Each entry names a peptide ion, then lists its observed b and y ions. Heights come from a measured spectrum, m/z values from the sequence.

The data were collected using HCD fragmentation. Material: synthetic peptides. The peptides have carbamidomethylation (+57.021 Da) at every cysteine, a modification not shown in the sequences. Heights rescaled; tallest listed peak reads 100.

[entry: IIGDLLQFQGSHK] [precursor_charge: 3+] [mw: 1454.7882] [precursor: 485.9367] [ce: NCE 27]
615.317 : 100% "y11++";
671.859 : 31% "y12++";
703.352 : 24% "y6";
831.411 : 19% "y7";
227.175 : 18% "b2";
399.224 : 14% "b4";
529.293 : 13% "y9++";
428.225 : 12% "y4";
472.751 : 9% "y8++";
556.284 : 8% "y5";
944.495 : 7% "y8";
512.308 : 6% "b5";
147.113 : 3% "y1";
284.172 : 3% "y2";
416.209 : 3% "y7++";
352.180 : 1% "y6++";
625.392 : 1% "b6"
//

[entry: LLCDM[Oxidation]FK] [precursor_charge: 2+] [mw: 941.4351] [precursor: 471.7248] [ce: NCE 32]
716.274 : 100% "y5";
829.358 : 29% "y6";
556.244 : 21% "y4";
227.175 : 19% "b2";
441.217 : 17% "y3";
294.181 : 13% "y2";
415.183 : 7% "y6++";
147.113 : 6% "y1";
358.641 : 5% "y5++";
387.206 : 2% "b3"
//

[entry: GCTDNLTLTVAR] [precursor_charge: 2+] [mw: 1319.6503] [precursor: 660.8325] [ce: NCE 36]
660.404 : 100% "y6";
1103.605 : 41% "y10";
559.356 : 37% "y5";
887.531 : 33% "y8";
446.272 : 32% "y4";
773.488 : 32% "y7";
1002.558 : 28% "y9";
175.119 : 21% "y1";
218.059 : 21% "b2";
246.156 : 15% "y2";
345.224 : 12% "y3";
434.134 : 5% "b4";
319.107 : 2% "b3";
661.261 : 2% "b6"
//

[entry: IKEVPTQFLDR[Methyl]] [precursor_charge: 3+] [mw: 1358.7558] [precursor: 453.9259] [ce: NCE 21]
564.314 : 100% "y4";
417.246 : 42% "y3";
445.740 : 35% "y7++";
692.373 : 22% "y5";
470.297 : 21% "b4";
796.456 : 18% "b7";
282.661 : 17% "y4++";
304.162 : 16% "y2";
398.732 : 15% "b7++";
668.398 : 12% "b6";
334.703 : 8% "b6++";
346.690 : 7% "y5++";
472.266 : 7% "b8++";
189.135 : 6% "y1";
284.179 : 5% "b5++";
793.420 : 5% "y6";
242.186 : 4% "b2";
567.350 : 4% "b5";
943.525 : 4% "b8";
209.126 : 2% "y3++";
371.229 : 2% "b3";
495.274 : 1% "y8++";
890.473 : 1% "y7"
//

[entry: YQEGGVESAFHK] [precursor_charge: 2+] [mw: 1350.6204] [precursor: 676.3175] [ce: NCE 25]
1060.506 : 100% "y10";
292.129 : 87% "b2";
931.463 : 49% "y9";
421.172 : 23% "b3";
718.352 : 19% "y6";
594.786 : 16% "y11++";
589.309 : 12% "y5";
874.442 : 11% "y8";
284.172 : 9% "y2";
147.113 : 8% "y1";
530.757 : 7% "y10++";
817.420 : 7% "y7";
431.240 : 5% "y3";
634.283 : 5% "b6";
1205.522 : 5% "b11";
478.193 : 4% "b4";
502.277 : 4% "y4";
603.265 : 3% "b11++";
763.326 : 3% "b7";
535.215 : 2% "b5";
1068.463 : 2% "b10"
//

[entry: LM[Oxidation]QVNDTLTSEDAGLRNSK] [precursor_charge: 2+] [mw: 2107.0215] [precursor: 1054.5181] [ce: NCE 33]
745.432 : 100% "y7";
1177.581 : 95% "y11";
1620.782 : 78% "y15";
389.185 : 64% "b3";
1391.713 : 60% "y13";
1076.533 : 55% "y10";
261.127 : 52% "b2";
1290.665 : 47% "y12";
860.458 : 40% "y8";
1506.740 : 33% "y14";
1719.851 : 23% "y16";
488.254 : 21% "b4";
674.394 : 21% "y6";
989.501 : 18% "y9";
924.458 : 16% "y17++";
1604.747 : 15% "b15";
1847.909 : 12% "y17";
504.289 : 9% "y4"
//

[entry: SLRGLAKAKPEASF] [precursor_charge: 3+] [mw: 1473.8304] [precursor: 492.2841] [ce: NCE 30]
655.383 : 100% "b13++";
166.086 : 83% "y1";
611.867 : 65% "b12++";
253.118 : 39% "y2";
598.367 : 37% "b6";
576.348 : 15% "b11++";
399.253 : 14% "b8++";
463.301 : 12% "b9++";
749.383 : 12% "y7";
527.330 : 11% "b5";
550.251 : 10% "y5";
925.594 : 8% "b9";
726.462 : 7% "b7";
797.499 : 6% "b8";
357.224 : 4% "b3";
511.827 : 4% "b10++";
637.864 : 4% "y12++";
678.346 : 4% "y6";
363.735 : 3% "b7++";
414.246 : 3% "b4";
439.243 : 3% "y8++";
877.478 : 3% "y8";
201.123 : 2% "b2";
324.155 : 1% "y3"
//